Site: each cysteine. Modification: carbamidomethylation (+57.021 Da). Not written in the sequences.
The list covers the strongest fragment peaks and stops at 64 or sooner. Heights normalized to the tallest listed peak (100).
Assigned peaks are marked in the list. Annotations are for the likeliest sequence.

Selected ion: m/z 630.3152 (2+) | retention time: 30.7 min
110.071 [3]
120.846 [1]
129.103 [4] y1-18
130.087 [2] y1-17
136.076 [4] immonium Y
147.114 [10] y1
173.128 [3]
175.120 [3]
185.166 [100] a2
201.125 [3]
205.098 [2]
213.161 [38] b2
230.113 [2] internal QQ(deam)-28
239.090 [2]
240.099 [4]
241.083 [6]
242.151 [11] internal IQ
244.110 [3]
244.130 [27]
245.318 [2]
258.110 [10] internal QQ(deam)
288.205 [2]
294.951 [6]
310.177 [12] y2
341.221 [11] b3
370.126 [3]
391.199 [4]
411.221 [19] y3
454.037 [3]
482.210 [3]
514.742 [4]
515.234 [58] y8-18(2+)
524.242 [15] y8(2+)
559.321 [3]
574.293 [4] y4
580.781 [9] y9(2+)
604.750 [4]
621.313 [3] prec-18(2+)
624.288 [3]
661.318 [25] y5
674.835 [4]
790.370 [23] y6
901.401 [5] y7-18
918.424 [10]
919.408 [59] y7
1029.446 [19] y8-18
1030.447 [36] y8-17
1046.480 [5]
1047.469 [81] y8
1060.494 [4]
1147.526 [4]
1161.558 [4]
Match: VIQQ(deam)ESYTYK, 99%
Elemental formula: C57H86N12O20
Monoisotopic mass: 1258.6081 Da
Bonds covered: 9 of 9
Species: Homo sapiens
Measured neutral mass: 1258.616 Da
Order not fixed by the main ion series: none

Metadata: The sample was sourced from Homo sapiens. The protease used was trypsin. Which fragmentation method? HCD.